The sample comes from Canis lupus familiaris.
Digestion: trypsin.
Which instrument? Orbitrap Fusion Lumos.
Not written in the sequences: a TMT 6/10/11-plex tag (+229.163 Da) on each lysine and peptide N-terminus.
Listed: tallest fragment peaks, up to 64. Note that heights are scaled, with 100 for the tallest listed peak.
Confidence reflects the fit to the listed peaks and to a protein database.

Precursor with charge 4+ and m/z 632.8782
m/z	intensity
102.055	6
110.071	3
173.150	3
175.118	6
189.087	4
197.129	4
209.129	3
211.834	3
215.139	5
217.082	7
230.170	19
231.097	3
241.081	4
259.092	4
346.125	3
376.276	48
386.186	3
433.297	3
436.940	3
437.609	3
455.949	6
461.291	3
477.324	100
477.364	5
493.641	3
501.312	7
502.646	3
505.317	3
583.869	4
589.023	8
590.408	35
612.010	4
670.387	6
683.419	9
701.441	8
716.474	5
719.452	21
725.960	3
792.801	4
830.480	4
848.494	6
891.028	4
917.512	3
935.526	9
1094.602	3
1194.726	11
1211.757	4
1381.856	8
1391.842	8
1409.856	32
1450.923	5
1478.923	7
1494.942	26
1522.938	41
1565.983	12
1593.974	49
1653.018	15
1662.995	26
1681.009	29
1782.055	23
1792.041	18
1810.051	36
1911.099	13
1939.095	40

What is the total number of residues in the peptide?
Residues: 16.

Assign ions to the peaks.
y(1): 376.276
y(2): 477.324
y(3): 590.408
y(4): 719.452
y(5): 848.494
y(6): 935.526
b(2): 716.474
b(4)++: 501.312
b(6): 1211.757
b(7)+++: 436.940
b(8): 1409.856
b(9): 1522.938
b(10): 1593.974
b(11): 1681.009
b(12): 1810.051
b(13): 1939.095
y(4)-H2O: 701.441
y(5)-H2O: 830.480
y(6)-H2O: 917.512
b(6)-NH3: 1194.726
b(8)-H2O: 1391.842
b(11)-H2O: 1662.995
b(12)-H2O: 1792.041
a(8): 1381.856
a(9): 1494.942
a(10): 1565.983
a(11): 1653.018
a(12): 1782.055
a(13): 1911.099
int(SE-CO): 189.087
int(TL-H2O): 197.129
int(TL): 215.139
int(SE): 217.082
int(EE-CO): 231.097
int(EE-H2O): 241.081
int(EE): 259.092
int(SEE): 346.125
immonium E: 102.055
intact tag: 230.170

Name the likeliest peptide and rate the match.
KEERPIPTLASEEITK (confidence 99%)